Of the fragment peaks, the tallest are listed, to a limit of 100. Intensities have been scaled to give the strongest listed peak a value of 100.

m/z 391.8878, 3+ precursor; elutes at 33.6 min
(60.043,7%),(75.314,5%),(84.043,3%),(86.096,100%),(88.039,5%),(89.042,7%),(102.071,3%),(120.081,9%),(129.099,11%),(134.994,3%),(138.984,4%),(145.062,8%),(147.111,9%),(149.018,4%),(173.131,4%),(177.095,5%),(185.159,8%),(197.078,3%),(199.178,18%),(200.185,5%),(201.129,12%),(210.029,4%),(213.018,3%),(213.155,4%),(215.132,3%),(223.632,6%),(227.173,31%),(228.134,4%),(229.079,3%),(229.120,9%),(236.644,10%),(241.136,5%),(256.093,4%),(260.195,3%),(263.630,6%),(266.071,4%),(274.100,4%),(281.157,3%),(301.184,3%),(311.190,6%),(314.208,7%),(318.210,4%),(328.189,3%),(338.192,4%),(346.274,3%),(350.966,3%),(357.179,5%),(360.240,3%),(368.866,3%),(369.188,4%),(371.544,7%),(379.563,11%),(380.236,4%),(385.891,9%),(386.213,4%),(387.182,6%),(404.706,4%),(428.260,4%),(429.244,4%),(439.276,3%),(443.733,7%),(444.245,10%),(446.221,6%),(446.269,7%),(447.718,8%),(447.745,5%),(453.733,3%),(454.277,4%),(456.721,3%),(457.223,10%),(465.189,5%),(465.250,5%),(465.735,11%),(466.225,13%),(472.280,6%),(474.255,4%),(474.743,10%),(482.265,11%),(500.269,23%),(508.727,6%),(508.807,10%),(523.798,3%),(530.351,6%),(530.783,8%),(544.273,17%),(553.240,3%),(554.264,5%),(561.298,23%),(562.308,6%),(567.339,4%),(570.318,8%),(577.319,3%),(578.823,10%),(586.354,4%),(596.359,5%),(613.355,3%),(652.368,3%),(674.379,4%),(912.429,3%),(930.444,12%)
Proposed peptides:
1. LISGELDQK(carb)K: 0.85
2. other: 0.15
Modified residues: carbamylation on K9
Chemical formula: C50H88N14O18
Theoretical neutral mass: 1172.6401 Da
Precursor error: +1.2 ppm
Cleavages seen: 8 of 9
Protein: Calreticulin (L484_004111, W9RAX3)
Location: 118-127
Fragment ions: 84.043 = imm E-H2O, 86.096 = imm L/I, 88.039 = imm D, 147.111 = y1, 199.178 = a2, 227.173 = b2, 256.093 = internal SGE-H2O, 274.100 = internal SGE, 281.157 = y4++, 301.184 = y2-NH3, 314.208 = b3, 318.210 = y2, 385.891 = p-H2O+++, 386.213 = p-NH3+++, 387.182 = internal ISGE, 428.260 = y3-H2O, 429.244 = y3-NH3, 446.269 = y3, 465.735 = y8-NH3++, 482.265 = b5-H2O, 500.269 = b5, 530.783 = y9++, 544.273 = y4-NH3, 561.298 = y4, 613.355 = b6, 674.379 = y5, 930.444 = y8-NH3

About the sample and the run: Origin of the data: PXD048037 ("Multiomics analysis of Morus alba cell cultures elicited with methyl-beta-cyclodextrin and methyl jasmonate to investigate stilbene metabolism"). The sample originates from Morus alba. The sample: material: suspension culture cells; extract: total protein, phenol extraction, tryptic digest. Enzyme: trypsin. The measurements used 6550 iFunnel Q-TOF LC/MS as the mass spectrometer and CID for fragmentation.